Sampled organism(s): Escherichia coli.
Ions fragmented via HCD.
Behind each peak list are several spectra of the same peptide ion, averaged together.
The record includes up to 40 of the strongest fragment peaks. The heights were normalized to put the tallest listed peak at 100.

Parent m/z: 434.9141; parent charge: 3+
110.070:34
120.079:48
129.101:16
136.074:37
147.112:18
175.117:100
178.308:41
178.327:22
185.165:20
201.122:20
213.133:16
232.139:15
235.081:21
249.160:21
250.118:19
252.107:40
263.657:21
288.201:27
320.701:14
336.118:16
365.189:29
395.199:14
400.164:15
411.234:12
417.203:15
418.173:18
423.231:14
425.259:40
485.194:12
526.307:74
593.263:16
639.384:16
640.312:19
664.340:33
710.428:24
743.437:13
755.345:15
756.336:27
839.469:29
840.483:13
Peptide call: NHLVEALTHLR
Certainty: high
Formula: C57H95N19O16; Theoretical neutral mass: 1301.7204 Da; Share of listed intensity explained: 53%; Cleavages seen: 9 of 10; Source protein: tRNA modification GTPase MnmE (mnmE, P25522)
Peaks accounted for: 110.070 is imm(H), 175.117 is y1, 213.133 is y3 2+, 235.081 is b2-NH3, 252.107 is b2, 263.657 is y4 2+, 288.201 is y2, 365.189 is b3, 411.234 is y7-H2O 2+, 423.231 is ALTH internal, 425.259 is y3, 526.307 is y4, 639.384 is y5, 664.340 is b6, 710.428 is y6, 839.469 is y7, 840.483 is y7 isotope